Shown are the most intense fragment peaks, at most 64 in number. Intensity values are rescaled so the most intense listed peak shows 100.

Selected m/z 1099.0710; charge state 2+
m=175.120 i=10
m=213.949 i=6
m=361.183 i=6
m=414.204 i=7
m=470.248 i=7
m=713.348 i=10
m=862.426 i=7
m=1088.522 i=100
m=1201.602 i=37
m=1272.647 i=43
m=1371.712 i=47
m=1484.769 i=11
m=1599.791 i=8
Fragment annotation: 175.12 (y(1)), 361.18 (y(3)), 713.35 (b(7)), 862.43 (y(8)), 1088.52 (y(10)), 1201.60 (y(11)), 1272.65 (y(12)), 1371.71 (y(13))
Candidate sequences:
#1 ILDQGADIVALPETTEAVGER | fairly confident
Molecular formula: C94H157N25O35
Theoretical neutral mass: 2196.1274 Da
Precursor mass error: +0.0 ppm
Intensity explained: 87%
Cleavages seen: 8 of 20
Neutral mass: 2196.127 Da

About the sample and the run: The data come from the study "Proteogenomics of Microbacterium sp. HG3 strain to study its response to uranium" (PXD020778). organism=Microbacterium sp. Conditions of this sample: strain: HG3. Digestion of the proteins employed trypsin. For these measurements the instrument was Q Exactive HF.